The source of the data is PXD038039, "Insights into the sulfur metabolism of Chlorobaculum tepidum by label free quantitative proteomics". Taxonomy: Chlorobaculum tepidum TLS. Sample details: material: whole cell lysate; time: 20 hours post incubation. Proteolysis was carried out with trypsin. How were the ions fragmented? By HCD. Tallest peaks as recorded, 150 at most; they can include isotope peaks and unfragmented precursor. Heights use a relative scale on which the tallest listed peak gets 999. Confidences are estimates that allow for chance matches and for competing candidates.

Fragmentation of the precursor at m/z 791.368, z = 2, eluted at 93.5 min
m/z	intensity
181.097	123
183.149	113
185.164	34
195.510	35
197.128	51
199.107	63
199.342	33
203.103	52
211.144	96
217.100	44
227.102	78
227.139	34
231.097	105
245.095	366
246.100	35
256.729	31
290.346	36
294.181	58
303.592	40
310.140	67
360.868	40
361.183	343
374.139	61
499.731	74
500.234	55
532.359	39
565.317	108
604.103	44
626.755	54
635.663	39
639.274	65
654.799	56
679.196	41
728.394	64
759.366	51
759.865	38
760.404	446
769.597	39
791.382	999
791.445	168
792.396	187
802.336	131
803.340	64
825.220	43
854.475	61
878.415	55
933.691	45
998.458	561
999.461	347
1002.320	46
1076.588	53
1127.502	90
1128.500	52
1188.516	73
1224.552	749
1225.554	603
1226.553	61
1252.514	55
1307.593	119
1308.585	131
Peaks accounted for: a2 183.149, internal-PV 197.128, internal-PE-CO 199.107, b2 211.144, internal-PM(+15.99)-CO 217.100, internal-PE 227.102, internal-PM(+15.99) 245.095, internal-PM(+15.99)+i 246.100, b3-CH4SO 294.181, y3 361.183, internal-M(+15.99)PE 374.139, y8^2 499.731, y8^2+i 500.234, y5 639.274, precursor-CH4SO^2 759.366, precursor-CH4SO^2+i 759.865, y6 802.336, y6+i 803.340, y8 998.458, y8+i 999.461, y9 1127.502, y9+i 1128.500, y10 1224.552, y10+i 1225.554, y10+2i 1226.553, y11-CH4SO 1307.593, y11-CH4SO+i 1308.585
First choice: LPM(+15.99)PEPVYYDGER
Match probability: 0.99
Elemental formula: C71H104N16O23S | Calculated monoisotopic mass: 1580.7181 Da | Explained intensity: 57% | Cleavages seen: 7 of 12 | Species: Chlorobaculum tepidum